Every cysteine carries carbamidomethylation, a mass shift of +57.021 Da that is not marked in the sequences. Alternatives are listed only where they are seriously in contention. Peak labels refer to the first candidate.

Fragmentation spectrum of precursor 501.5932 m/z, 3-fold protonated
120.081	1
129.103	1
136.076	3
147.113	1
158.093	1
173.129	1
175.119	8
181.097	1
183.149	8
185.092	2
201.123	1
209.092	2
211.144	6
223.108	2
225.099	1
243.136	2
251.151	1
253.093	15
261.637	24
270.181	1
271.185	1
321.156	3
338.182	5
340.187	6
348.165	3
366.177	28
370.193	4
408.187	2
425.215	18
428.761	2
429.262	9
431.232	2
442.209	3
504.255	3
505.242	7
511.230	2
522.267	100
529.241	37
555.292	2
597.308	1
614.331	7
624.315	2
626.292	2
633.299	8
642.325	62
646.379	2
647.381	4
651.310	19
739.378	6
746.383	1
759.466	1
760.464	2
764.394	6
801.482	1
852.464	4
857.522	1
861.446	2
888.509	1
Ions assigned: 136.076 is imm Y; 158.093 is y1-NH3; 175.119 is y1; 183.149 is int. LP-CO; 185.092 is int. PS; 211.144 is int. LP; 225.099 is a2; 243.136 is int. LE; 251.151 is int. HL; 253.093 is b2; 261.637 is y4^2+; 321.156 is y2-NH3; 338.182 is y2; 340.187 is int. PLE; 348.165 is b3-H2O; 366.177 is b3; 370.193 is b6^2+; 408.187 is y3-NH3; 425.215 is y3; 504.255 is y4-H2O; 505.242 is y4-NH3; 511.230 is b4-H2O; 522.267 is y4; 529.241 is b4; 614.331 is a5; 624.315 is b5-H2O; 633.299 is y5-H2O; 642.325 is b5; 651.310 is y5; 739.378 is b6; 746.383 is y6-H2O; 764.394 is y6; 852.464 is b7; 861.446 is y7
Sequence: DHLYLPLEPSYR (confidence 99%)
PTMs: none
Elemental formula: C70H103N17O20
Precursor error: +0.8 ppm
Bonds covered: 10 of 11
Neutral mass: 1501.758 Da

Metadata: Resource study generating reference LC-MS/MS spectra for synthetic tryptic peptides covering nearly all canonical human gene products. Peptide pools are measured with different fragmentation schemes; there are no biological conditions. Experimental condition: run type: standard. Fragmentation = HCD. No biological sample was used; the peptides were synthesised.